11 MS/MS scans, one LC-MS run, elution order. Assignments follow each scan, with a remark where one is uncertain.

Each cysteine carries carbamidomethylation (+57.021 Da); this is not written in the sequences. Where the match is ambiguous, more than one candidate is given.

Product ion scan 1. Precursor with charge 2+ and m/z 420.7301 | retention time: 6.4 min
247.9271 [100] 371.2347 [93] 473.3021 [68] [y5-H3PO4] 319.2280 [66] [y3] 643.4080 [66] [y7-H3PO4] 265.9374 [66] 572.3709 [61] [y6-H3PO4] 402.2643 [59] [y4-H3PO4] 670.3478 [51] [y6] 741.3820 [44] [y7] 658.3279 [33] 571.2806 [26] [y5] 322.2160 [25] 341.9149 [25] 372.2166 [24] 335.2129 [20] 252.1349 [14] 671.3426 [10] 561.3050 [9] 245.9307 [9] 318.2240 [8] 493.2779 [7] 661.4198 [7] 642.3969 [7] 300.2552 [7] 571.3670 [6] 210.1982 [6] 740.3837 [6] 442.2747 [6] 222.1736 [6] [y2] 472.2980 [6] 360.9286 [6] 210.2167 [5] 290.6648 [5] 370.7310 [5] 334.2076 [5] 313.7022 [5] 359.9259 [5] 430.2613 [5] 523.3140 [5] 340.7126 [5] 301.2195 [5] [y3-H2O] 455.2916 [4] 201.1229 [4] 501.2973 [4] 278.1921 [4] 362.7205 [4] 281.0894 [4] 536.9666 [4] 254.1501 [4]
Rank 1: VAVAT[+79.9663]PAK[+4.0251]
P(correct): 99%
Could also be: none

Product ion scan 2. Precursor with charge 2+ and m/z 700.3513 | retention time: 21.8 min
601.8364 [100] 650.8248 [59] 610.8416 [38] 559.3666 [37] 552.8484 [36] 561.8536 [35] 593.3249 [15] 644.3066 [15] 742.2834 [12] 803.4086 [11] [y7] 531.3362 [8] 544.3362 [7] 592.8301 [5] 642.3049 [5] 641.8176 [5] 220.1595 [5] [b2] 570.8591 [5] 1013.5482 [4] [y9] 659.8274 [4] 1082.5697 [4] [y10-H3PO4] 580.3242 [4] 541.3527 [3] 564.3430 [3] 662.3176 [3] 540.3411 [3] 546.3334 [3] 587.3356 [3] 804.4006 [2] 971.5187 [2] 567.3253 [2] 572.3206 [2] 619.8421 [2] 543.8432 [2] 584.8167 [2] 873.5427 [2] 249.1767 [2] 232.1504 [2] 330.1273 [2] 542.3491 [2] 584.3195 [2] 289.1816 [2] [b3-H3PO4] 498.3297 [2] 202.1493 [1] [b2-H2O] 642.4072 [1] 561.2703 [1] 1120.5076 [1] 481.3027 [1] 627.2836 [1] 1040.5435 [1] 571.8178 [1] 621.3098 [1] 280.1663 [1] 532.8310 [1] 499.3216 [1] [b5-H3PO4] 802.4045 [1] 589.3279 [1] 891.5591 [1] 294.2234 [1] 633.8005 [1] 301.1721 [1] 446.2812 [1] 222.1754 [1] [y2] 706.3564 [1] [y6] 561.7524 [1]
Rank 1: SK[+4.0251]S[+79.9663]PLPPEEEAK[+4.0251]
P(correct): 65%
Could also be: S[+79.9663]K[+4.0251]SPLPPEEEAK[+4.0251] (prob. 5%)

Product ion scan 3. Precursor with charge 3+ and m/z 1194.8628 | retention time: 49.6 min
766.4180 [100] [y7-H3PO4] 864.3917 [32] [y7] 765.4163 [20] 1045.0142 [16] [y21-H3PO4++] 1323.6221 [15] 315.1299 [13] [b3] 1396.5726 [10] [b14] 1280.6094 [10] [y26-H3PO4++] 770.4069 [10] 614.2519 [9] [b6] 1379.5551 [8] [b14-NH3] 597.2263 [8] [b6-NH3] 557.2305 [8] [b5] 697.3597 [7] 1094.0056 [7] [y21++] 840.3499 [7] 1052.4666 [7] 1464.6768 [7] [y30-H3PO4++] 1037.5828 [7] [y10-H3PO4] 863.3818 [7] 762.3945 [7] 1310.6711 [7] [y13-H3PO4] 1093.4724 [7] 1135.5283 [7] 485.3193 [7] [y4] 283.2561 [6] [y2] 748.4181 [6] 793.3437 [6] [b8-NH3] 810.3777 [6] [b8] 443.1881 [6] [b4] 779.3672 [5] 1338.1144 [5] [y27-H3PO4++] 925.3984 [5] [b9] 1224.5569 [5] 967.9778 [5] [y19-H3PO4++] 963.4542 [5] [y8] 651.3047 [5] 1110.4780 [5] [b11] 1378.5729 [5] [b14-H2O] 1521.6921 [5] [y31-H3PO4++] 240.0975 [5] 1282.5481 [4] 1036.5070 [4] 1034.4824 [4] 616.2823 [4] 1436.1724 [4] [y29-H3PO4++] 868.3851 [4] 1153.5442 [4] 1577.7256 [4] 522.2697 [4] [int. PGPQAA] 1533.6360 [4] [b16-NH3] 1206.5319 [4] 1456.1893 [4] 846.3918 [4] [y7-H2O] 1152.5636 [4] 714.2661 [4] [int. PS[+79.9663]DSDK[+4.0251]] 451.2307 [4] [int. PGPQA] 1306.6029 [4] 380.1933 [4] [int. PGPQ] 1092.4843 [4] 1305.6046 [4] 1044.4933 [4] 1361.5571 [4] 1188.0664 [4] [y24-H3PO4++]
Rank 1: NAEQNGPVDGQGDNPGPQAAEQGTDTAVPS[+79.9663]DSDK[+4.0251]K[+4.0251]
P(correct): 90%
Could also be: NAEQNGPVDGQGDNPGPQAAEQGTDTAVPSDS[+79.9663]DK[+4.0251]K[+4.0251] (prob. 10%)

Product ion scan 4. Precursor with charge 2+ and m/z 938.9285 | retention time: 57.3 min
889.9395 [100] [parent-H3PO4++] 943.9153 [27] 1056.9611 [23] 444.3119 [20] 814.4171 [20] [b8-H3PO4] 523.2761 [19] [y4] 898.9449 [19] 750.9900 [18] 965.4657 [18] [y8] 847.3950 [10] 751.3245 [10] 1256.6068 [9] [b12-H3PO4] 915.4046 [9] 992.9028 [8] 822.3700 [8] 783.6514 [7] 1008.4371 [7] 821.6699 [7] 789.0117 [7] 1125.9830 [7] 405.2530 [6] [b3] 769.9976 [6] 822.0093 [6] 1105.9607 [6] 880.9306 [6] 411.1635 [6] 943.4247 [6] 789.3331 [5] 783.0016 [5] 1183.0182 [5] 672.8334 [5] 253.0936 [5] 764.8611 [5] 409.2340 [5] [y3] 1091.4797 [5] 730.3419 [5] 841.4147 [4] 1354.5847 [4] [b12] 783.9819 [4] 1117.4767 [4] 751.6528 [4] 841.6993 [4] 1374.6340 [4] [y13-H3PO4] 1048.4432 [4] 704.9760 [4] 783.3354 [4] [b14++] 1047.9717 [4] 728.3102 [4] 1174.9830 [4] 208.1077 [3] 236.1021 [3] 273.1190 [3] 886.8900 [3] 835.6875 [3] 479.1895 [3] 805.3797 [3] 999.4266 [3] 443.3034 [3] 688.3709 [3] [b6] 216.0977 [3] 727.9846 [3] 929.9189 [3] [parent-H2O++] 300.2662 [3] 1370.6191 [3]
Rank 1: IER[+6.0201]PGEGS[+79.9663]PMVDNPMR[+6.0201]
P(correct): 85%
Could also be: none

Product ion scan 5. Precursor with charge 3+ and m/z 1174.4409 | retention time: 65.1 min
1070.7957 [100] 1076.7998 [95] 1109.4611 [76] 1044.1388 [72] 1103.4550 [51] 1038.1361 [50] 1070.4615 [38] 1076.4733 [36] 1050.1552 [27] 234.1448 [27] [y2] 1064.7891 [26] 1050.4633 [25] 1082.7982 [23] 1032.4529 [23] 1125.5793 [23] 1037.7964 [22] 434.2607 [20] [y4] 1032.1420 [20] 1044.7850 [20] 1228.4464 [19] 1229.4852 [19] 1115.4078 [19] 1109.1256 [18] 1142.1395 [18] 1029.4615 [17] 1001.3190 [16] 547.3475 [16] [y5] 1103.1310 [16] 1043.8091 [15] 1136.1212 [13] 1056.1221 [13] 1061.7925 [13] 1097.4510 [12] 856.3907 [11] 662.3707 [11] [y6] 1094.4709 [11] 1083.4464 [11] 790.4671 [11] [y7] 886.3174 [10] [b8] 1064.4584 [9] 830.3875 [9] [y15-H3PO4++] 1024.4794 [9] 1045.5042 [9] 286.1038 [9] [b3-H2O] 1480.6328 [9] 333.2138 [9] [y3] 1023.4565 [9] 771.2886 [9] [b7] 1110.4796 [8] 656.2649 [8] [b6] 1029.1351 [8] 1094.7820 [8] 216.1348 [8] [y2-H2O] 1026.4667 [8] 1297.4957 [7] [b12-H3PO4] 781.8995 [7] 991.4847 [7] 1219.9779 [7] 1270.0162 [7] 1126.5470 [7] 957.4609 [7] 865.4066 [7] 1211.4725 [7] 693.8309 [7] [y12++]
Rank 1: DSTSQHDDDNIS[+79.9663]TTS[+79.9663]GFS[+79.9663]SRAS[+79.9663]DKDITVSK
P(correct): 25%
Could also be: DSTSQHDDDNIST[+79.9663]TS[+79.9663]GFS[+79.9663]SRAS[+79.9663]DKDITVSK (prob. 10%); DSTSQHDDDNIS[+79.9663]T[+79.9663]TSGFS[+79.9663]S[+79.9663]RASDKDITVSK (prob. 10%); DSTSQHDDDNIS[+79.9663]T[+79.9663]TSGFS[+79.9663]SRAS[+79.9663]DKDITVSK (prob. 10%)

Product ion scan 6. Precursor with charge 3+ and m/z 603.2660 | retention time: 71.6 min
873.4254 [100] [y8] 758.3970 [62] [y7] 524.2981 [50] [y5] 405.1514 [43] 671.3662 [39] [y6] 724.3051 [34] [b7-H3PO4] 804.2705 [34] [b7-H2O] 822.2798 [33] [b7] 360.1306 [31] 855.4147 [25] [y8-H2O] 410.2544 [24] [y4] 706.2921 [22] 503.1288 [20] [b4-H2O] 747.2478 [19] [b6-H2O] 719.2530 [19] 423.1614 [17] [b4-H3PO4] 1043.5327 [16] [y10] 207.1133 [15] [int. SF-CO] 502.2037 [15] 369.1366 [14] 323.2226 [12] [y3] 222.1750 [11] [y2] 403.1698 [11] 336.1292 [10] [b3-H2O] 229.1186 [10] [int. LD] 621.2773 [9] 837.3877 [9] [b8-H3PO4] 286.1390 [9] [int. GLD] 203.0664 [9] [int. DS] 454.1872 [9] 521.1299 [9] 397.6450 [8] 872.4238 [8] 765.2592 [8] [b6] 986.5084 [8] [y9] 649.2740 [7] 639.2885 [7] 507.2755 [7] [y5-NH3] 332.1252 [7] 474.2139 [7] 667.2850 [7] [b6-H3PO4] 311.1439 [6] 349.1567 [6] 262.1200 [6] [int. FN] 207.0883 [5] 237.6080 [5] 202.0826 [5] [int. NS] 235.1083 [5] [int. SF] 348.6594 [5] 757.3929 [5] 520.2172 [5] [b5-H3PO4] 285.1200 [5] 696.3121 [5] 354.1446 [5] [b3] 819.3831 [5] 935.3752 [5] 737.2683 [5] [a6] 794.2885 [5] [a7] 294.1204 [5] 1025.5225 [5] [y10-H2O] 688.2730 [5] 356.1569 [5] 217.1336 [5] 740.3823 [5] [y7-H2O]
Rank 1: ESHS[+79.9663]PFGLDSFNSTAK[+4.0251]
P(correct): 80%
Could also be: ES[+79.9663]HSPFGLDSFNSTAK[+4.0251] (prob. 15%)

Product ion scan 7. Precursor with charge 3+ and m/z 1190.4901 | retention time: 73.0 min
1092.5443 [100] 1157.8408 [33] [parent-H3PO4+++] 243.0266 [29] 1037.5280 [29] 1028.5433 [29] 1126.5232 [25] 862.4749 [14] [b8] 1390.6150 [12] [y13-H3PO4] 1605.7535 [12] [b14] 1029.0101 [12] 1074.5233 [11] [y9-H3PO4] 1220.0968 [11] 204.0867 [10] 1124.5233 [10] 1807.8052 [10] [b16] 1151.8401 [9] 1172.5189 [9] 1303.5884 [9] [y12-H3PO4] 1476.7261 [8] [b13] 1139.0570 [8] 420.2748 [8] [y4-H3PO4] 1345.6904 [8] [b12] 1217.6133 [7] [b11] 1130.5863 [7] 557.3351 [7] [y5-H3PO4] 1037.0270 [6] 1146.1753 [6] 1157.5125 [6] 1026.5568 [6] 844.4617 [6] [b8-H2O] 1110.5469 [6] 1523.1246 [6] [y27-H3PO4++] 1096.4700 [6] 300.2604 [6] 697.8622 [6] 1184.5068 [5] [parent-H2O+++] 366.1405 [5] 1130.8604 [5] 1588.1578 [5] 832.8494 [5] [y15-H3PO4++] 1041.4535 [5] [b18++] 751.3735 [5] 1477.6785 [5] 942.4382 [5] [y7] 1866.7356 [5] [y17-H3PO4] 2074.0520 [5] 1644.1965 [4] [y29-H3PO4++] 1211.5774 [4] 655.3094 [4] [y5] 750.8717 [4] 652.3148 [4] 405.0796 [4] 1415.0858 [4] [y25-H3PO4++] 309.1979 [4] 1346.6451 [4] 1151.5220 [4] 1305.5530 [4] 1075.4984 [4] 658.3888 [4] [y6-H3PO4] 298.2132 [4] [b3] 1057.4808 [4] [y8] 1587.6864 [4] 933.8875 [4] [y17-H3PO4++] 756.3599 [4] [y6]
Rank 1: IALESEGR[+6.0201]PEEQMESDNCSGGDDDWTHLSS[+79.9663]K[+4.0251]
P(correct): 55%
Could also be: IALESEGR[+6.0201]PEEQMESDNCSGGDDDWTHLS[+79.9663]SK[+4.0251] (prob. 40%)

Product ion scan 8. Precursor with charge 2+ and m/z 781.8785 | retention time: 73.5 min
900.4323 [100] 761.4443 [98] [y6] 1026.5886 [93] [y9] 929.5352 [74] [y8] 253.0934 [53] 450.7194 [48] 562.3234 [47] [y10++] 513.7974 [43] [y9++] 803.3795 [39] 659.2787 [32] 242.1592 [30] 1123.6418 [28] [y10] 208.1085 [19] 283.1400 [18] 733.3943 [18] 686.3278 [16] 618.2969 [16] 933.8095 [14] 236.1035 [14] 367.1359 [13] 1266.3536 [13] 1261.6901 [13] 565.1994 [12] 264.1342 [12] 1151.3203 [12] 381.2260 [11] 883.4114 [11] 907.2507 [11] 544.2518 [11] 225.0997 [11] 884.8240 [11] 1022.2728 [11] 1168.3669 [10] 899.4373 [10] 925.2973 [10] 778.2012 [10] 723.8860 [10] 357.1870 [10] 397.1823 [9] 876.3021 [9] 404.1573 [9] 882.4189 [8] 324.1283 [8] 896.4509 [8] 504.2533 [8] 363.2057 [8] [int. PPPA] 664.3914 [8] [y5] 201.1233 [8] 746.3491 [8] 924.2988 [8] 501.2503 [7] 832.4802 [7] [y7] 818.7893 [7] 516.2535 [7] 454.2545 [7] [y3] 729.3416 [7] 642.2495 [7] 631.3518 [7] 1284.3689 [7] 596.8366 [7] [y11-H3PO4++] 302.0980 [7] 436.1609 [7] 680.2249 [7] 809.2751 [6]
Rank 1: GQSS[+79.9663]PPPAPPICLR[+6.0201]
P(correct): 95%
Could also be: GQS[+79.9663]SPPPAPPICLR[+6.0201] (prob. 5%)

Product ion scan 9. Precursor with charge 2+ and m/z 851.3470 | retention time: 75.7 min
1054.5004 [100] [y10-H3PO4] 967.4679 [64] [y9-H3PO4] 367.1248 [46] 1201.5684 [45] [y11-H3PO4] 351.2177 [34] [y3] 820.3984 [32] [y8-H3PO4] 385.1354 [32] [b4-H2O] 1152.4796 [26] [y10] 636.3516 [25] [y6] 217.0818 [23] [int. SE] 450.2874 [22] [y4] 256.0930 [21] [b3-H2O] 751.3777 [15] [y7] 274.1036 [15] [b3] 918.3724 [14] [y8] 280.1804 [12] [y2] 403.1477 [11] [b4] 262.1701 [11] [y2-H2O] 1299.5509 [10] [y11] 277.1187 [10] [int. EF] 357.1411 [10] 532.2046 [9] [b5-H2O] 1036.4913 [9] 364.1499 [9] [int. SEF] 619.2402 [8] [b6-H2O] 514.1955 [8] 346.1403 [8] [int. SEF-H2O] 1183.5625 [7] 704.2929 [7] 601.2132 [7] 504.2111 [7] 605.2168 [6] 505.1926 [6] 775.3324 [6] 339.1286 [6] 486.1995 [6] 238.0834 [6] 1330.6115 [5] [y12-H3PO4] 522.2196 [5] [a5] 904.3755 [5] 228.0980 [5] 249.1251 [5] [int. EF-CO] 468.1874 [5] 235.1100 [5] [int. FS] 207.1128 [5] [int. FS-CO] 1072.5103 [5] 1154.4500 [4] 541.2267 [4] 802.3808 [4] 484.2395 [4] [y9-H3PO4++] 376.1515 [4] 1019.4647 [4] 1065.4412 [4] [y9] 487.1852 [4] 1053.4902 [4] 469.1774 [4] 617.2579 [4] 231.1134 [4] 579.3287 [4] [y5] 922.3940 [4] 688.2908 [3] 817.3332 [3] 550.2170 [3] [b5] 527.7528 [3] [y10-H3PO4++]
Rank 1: EGSEFSFS[+79.9663]DGEVAEK[+4.0251]
P(correct): 99%
Could also be: none

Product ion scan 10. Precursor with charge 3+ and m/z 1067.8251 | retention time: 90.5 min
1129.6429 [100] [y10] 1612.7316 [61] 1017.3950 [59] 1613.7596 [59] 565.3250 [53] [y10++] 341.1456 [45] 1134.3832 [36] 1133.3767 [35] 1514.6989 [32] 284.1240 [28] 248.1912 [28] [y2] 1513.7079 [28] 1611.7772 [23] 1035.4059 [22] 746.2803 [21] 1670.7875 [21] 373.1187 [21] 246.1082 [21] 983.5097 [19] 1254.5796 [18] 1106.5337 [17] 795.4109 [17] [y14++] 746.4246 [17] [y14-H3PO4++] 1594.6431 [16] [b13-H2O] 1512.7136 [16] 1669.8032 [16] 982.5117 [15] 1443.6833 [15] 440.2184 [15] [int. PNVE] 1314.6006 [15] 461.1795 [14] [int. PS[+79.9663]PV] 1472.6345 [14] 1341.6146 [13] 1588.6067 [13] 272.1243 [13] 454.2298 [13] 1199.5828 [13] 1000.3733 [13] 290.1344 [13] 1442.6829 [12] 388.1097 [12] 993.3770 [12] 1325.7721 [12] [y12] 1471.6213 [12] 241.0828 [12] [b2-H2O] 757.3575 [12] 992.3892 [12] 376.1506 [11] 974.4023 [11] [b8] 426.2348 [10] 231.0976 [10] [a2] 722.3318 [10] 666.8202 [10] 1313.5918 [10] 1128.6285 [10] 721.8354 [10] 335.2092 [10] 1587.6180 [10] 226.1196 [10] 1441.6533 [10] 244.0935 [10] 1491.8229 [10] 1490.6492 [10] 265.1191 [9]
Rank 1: EEEQEDLTK[+4.0251]DM[+15.9949]DEPS[+79.9663]PVPNVEEVTLPK[+4.0251]
P(correct): 60%
Could also be: none

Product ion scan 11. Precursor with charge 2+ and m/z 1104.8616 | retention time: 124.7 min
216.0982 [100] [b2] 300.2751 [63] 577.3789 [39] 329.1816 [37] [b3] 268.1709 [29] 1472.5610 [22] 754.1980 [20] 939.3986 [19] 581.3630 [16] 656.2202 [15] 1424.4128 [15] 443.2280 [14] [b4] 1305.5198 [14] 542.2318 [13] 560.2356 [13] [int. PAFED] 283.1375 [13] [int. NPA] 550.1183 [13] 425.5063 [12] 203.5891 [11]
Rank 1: SQLNPAFEDAWS[+79.9663]S[+79.9663]S[+79.9663]DEEG
P(correct): 35%
Could also be: none

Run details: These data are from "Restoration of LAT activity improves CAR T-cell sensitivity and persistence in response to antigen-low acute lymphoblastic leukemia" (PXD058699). Biological source: Homo sapiens. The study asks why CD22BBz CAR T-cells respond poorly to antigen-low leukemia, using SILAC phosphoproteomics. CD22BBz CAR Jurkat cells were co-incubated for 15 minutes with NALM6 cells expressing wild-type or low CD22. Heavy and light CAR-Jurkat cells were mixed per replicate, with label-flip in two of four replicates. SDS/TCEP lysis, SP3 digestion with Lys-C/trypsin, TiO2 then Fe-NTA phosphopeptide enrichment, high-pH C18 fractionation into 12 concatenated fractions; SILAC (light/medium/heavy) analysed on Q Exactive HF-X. Sample conditions: strain: Jurkat (CD22BBz CAR clone) co-incubated with NALM6; material: cells; time: 15 min co-incubation; extract: phosphopeptides (TiO2 and Fe-NTA enrichment); fraction: high pH fraction 5. The digestion used trypsin. MS instrument: Q Exactive HF-X | fragmentation: HCD.